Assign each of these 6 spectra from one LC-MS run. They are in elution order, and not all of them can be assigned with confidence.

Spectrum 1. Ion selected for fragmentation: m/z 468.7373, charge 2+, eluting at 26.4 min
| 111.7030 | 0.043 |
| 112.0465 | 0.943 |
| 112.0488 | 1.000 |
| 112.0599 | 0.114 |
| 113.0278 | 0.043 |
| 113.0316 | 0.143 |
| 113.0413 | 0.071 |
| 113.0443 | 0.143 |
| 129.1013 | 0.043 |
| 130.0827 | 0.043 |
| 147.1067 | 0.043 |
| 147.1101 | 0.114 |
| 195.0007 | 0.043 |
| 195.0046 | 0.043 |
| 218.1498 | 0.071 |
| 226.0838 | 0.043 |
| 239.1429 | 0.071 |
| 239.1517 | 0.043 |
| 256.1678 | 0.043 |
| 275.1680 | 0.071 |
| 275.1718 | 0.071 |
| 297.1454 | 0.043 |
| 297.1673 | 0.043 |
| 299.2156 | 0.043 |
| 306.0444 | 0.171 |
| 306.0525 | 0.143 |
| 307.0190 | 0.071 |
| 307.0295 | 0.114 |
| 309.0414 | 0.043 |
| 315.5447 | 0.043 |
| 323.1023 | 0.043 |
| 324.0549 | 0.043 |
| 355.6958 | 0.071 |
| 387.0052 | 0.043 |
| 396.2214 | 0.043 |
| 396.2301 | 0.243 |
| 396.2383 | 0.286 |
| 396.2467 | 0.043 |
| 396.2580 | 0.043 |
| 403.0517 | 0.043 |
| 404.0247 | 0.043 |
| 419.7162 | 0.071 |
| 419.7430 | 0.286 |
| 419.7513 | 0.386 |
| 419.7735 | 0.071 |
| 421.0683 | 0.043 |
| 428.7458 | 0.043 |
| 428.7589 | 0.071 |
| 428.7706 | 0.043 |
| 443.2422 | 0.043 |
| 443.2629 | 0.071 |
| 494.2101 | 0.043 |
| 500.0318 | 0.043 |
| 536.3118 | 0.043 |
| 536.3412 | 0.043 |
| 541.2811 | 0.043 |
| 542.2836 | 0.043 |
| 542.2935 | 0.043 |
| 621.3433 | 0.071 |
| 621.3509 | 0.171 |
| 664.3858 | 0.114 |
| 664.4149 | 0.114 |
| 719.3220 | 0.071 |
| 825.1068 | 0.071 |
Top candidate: VRAS[+79.9663]PAGAK
Certainty: 50%
Peak labels:
ion	m/z
precursor-H3PO4 2+	419.7513
b4-H3PO4	396.2383
y1	147.1101
y2	218.1498
y3	275.1718
y5	443.2629
b7-H3PO4	621.3433
b7	719.3220
y1-H2O	129.1013
b2-NH3	239.1517
a3	299.2156
b4	494.2101

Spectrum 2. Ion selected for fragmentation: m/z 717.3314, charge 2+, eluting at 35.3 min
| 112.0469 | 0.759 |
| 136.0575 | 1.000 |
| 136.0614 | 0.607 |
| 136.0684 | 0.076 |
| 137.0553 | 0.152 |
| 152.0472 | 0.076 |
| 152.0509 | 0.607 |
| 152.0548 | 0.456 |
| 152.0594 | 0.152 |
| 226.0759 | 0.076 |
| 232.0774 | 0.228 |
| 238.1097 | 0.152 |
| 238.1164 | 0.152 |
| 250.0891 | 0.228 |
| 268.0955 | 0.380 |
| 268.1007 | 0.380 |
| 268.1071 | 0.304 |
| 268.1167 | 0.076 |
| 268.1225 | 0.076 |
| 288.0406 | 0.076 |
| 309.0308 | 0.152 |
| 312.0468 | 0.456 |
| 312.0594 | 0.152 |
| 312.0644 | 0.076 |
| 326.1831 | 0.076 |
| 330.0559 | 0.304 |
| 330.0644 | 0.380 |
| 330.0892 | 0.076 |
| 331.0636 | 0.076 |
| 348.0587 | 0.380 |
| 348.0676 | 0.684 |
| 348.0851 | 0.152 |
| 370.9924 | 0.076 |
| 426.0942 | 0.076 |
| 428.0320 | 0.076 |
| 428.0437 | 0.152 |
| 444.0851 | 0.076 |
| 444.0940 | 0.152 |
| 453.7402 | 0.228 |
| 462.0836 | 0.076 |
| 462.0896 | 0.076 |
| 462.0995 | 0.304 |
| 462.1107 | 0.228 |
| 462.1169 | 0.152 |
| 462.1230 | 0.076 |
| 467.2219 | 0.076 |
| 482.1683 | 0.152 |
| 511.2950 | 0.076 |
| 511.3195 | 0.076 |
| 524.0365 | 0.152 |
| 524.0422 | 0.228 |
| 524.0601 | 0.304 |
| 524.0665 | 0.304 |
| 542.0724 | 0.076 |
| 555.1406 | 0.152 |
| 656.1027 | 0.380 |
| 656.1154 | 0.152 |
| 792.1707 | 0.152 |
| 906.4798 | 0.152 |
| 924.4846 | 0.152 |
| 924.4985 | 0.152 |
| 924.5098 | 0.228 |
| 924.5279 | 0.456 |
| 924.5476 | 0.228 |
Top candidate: unknown

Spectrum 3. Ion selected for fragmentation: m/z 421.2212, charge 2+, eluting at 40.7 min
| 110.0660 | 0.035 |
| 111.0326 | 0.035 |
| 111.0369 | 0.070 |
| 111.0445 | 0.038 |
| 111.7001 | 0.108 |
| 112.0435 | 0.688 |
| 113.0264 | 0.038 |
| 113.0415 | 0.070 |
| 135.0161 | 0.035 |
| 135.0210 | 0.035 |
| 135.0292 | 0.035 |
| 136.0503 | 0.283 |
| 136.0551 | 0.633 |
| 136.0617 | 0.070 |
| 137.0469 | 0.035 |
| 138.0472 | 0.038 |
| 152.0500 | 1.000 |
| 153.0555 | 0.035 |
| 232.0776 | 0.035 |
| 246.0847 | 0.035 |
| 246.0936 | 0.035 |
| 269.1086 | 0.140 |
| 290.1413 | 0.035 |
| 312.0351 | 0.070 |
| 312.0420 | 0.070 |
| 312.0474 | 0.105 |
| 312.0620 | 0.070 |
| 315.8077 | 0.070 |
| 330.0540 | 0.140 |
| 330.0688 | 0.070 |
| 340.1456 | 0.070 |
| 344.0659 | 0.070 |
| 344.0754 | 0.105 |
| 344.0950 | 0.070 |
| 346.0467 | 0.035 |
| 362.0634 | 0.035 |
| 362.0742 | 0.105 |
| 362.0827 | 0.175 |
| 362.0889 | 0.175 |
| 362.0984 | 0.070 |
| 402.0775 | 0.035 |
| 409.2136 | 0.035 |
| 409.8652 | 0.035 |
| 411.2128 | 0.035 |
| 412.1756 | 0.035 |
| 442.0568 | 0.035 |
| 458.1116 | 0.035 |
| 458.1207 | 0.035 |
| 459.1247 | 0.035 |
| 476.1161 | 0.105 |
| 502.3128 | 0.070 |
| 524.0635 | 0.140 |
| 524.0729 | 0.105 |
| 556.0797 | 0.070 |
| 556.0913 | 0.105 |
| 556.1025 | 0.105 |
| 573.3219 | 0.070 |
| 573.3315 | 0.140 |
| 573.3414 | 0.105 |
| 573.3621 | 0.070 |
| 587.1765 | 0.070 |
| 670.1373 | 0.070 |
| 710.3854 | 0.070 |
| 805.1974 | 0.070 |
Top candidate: not identified

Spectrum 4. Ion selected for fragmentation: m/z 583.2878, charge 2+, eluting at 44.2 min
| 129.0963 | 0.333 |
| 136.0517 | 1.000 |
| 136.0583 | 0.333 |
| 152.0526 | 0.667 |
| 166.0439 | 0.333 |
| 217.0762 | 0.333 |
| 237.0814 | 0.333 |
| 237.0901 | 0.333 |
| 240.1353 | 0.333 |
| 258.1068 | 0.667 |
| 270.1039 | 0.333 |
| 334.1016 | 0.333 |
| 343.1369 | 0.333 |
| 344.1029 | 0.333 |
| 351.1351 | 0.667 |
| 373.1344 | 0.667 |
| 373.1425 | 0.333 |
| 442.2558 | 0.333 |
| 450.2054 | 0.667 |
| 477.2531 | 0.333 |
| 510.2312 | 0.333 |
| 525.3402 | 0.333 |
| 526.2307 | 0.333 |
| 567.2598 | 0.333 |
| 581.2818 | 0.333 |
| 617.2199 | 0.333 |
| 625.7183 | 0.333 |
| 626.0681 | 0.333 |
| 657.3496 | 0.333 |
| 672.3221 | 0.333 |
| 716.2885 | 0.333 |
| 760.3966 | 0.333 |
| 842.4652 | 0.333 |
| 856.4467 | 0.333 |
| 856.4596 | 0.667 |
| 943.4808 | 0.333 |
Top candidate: no peptide assigned

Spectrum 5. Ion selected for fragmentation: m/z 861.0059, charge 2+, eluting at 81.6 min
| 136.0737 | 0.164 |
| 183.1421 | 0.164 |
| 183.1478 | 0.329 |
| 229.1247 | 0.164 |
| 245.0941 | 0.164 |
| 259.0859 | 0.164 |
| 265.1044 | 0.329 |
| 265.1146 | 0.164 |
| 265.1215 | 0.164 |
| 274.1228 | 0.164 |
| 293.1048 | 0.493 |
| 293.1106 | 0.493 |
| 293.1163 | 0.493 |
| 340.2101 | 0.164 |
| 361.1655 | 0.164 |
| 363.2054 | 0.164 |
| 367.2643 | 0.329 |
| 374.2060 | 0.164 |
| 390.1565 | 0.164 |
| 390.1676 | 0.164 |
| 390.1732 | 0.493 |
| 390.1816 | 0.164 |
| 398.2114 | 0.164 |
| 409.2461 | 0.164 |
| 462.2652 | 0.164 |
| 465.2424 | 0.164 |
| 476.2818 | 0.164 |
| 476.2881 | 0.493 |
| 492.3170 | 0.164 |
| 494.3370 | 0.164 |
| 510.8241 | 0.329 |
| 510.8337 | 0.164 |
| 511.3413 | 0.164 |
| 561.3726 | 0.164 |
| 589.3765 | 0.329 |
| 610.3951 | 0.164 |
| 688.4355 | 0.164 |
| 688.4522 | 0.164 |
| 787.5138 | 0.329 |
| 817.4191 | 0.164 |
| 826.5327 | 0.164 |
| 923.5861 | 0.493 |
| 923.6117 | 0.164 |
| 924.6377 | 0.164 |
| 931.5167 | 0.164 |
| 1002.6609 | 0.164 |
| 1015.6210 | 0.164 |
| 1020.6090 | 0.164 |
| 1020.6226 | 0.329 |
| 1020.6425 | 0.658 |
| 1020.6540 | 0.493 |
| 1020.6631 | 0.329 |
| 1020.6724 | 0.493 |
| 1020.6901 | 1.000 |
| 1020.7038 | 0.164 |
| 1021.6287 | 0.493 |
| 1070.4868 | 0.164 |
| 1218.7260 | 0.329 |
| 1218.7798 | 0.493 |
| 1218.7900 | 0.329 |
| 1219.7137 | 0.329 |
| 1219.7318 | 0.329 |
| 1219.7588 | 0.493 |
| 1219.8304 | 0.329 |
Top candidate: unknown

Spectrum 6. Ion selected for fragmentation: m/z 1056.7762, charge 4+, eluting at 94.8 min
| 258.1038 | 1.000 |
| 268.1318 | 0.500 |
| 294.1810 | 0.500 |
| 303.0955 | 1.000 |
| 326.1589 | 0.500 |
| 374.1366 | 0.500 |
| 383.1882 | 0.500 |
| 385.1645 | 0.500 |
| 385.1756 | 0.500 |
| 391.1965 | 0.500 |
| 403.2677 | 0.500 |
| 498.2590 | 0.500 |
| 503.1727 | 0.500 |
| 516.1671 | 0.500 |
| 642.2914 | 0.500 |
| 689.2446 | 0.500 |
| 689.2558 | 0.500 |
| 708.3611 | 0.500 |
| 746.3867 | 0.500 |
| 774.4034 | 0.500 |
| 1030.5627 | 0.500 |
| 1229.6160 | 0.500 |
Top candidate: not identified

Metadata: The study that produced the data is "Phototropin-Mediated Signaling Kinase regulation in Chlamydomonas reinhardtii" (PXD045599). The sample was prepared from Chlamydomonas reinhardtii. The sample was digested using trypsin. MS used: TripleTOF 5600.